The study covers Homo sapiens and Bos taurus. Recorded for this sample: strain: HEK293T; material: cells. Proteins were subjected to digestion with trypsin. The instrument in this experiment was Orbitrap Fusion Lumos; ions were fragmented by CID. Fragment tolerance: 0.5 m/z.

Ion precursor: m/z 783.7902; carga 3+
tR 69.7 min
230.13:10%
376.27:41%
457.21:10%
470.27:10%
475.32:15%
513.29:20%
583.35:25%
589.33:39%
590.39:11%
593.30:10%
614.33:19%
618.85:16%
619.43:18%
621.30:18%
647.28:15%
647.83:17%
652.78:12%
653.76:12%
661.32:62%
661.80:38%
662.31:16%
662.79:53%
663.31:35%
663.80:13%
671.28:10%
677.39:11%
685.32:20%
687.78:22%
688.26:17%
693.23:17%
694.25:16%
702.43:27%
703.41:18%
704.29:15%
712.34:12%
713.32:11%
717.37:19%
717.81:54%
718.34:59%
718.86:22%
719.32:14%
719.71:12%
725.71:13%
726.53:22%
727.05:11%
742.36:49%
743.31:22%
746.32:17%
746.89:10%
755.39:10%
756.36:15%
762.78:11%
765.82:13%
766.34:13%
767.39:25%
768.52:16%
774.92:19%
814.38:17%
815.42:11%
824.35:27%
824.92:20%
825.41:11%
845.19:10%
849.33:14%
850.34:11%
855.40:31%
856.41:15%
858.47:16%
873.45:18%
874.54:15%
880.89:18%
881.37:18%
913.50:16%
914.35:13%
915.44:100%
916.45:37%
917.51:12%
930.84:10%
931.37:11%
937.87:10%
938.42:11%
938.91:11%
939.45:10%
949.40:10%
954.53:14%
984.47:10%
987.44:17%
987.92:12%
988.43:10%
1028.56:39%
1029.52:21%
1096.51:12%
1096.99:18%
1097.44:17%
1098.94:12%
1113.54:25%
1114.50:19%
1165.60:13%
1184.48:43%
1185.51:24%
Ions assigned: 376.27 = y10^3+; 614.33 = y5; 661.32 = b12^2+ or y12^2+; 685.32 = y6 or b6-18; 718.34 = y13^2+; 880.89 = y16^2+; 881.37 = y8; 915.44 = b8; 916.45 = b8 M+1; 1028.56 = y9 or b9
Ranked matches: {"[+42.0106]-MAPTM[+15.9949]LVLLVPPFPVARGLLR": "40%", "[+42.0106]-M[+15.9949]APTMLVLLVPPFPVARGLLR": "20%"}
Neutral mass: 2348.349 Da